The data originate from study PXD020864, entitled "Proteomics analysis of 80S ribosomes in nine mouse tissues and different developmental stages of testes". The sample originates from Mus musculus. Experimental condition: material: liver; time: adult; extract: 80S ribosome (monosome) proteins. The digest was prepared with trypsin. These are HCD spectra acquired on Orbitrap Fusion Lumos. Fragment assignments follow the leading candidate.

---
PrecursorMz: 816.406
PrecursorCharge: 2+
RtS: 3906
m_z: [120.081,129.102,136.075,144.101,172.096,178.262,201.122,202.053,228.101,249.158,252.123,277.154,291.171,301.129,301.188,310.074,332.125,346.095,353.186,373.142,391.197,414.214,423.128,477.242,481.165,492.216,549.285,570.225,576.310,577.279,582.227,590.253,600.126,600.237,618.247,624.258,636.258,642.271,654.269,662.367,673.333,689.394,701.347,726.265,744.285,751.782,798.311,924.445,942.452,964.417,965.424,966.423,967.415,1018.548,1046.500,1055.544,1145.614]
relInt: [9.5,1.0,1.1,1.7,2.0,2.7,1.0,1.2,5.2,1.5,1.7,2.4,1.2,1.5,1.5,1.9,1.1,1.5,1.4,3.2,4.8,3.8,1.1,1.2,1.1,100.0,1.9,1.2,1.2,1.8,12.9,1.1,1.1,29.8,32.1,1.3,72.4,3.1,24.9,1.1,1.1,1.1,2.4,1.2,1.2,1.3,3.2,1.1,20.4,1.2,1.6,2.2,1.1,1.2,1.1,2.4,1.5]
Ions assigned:
y3: 301.188
y7: 701.347
y10: 942.452
y11: 1055.544
b2: 277.154
b3: 391.197
b4: 577.279
y1-H2O: 129.102
y10-H2O: 924.445
b5-NH3: 673.333
a2: 249.158
a4: 549.285
imm(Y): 136.075
Rank 1: YLNWLPGSPSSEPGK (confidence 90%)
Modifications: none
Chemical formula: C75H110N18O23
Calculated monoisotopic mass: 1630.7991 Da
Bonds covered: 6 of 14
Taxon: Mus musculus
Neutral mass: 1630.797 Da
Residues the ladder does not order: Y1-L2, P6-S8, P9-E12, P13-K15